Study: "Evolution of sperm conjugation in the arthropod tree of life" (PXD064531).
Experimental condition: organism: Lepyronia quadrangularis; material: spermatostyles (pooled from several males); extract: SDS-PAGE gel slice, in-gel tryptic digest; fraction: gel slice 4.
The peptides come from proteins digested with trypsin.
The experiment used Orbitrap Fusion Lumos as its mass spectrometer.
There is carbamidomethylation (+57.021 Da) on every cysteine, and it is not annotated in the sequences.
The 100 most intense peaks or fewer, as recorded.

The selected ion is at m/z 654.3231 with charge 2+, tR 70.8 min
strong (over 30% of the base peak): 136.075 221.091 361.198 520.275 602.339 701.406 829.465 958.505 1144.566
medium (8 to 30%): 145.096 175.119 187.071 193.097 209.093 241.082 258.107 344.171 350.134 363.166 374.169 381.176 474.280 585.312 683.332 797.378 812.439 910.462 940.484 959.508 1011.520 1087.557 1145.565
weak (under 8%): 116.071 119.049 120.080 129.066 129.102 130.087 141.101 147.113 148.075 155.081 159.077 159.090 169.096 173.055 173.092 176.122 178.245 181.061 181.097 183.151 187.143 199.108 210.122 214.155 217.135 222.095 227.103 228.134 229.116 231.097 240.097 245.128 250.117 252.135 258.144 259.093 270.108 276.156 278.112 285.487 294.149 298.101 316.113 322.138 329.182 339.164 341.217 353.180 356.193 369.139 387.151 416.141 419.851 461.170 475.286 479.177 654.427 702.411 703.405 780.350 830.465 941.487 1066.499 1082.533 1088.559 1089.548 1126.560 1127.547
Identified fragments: 175.119 is y1; 361.198 is y2; 474.280 is y3; 602.339 is y4; 701.406 is y5; 829.465 is y6; 958.505 is y7; 1087.557 is y8; 1144.566 is y9; 221.091 is b2; 350.134 is b3; 479.177 is b4; 344.171 is y2-NH3; 585.312 is y4-NH3; 812.439 is y6-NH3; 1126.560 is y9-H2O; 1127.547 is y9-NH3; 461.170 is b4-H2O; 193.097 is a2; 322.138 is a3; 159.077 is internal GE-CO; 187.071 is internal GE; 228.134 is internal QV; 231.097 is internal EE-CO; 240.097 is internal EQ-H2O; 241.082 is internal EE-H2O; 258.107 is internal EQ; 259.093 is internal EE; 298.101 is internal GEE-H2O; 316.113 is internal GEE; 341.217 is internal VQI; 356.193 is internal QVQ; 369.139 is internal EEQ-H2O; 387.151 is internal EEQ; 136.075 is imm(Y); 159.090 is imm(W); 176.122 is y1 13C; 222.095 is b2 13C; 475.286 is y3 13C; 702.411 is y5 13C; 830.465 is y6 13C; 959.508 is y7 13C; 1088.559 is y8 13C; 1145.565 is y9 13C
Proposed sequence: YGEEQVQIWR
Match probability: 0.99
Other contenders: none in contention
PTMs: none | Formula: C59H86N16O18 | Error: +0.8 ppm | Bonds covered: 9 of 9 | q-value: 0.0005 | Neutral mass: 1306.632 Da